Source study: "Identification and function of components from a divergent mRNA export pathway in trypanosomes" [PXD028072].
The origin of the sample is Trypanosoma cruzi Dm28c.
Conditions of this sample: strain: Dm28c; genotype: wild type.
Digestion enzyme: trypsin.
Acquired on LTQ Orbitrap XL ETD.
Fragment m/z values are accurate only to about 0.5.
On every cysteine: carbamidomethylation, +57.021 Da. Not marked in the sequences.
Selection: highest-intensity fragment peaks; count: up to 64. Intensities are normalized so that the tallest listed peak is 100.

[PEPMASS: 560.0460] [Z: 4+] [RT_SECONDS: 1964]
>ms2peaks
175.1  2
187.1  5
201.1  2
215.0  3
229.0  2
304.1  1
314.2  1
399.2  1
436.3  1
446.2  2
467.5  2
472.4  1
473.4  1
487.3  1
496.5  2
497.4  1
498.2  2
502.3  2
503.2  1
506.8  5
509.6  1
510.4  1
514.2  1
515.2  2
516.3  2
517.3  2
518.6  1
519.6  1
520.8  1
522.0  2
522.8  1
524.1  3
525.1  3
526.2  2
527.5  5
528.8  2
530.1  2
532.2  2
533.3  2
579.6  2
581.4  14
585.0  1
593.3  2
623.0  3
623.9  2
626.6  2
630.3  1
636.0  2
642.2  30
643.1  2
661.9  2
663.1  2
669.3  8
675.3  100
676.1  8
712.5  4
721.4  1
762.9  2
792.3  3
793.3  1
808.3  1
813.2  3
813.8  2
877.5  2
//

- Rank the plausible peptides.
  TLVGLQTTTANAHHTQTSTVR
Conf.: 99%
Could also be: none in contention

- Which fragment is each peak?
  y7 = 792.3, y11++ = 626.6, y12++ +A = 661.9, y13++ +T = 712.5, y18+++ = 642.2, y19+++ +V = 675.3, b2 +TL = 215.0, a2 = 187.1, y7 isotope = 793.3

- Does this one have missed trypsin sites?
  None present.

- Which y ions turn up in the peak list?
  y7, y11, y12, y13, y18 and y19.

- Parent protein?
  Putative retrotransposon hot spot (RHS) protein (C3747_411g14, A0A2V2UXR3), residues 693 to 713; the same sequence is also encoded elsewhere (other genes: 1).

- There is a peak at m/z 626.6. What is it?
  The signal at m/z 626.6 is annotated y11++: the last 11 residues (NAHHTQTSTVR), charge 2+.